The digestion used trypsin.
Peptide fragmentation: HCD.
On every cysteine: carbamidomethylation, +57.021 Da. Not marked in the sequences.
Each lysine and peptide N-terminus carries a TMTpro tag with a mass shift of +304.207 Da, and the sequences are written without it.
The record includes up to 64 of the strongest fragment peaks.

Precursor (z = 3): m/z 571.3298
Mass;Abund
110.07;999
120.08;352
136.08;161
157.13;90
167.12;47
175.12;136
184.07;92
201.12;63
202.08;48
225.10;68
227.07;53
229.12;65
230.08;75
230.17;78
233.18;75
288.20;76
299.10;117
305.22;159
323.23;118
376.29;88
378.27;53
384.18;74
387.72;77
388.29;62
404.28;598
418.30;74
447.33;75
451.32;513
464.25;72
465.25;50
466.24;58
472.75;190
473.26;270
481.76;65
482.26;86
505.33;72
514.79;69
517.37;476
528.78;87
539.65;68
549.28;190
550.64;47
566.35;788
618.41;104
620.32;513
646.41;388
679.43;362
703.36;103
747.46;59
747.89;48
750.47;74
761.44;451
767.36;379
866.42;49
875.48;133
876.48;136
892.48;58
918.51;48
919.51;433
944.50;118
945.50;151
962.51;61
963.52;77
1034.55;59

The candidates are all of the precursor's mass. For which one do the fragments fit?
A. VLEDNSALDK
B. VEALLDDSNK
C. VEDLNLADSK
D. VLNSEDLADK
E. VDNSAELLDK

A.

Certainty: 0.99
Fragment assignments: 566.35 y2, 404.28 b1, 451.32 y1, 517.37 b2, 761.44 b4, 646.41 b3, 679.43 y3, 305.22 cleaved tag, 876.48 b5 isotope, 875.48 b5, 944.50 b6-H2O, 618.41 a3, 376.29 a1, 750.47 y4, 962.51 b6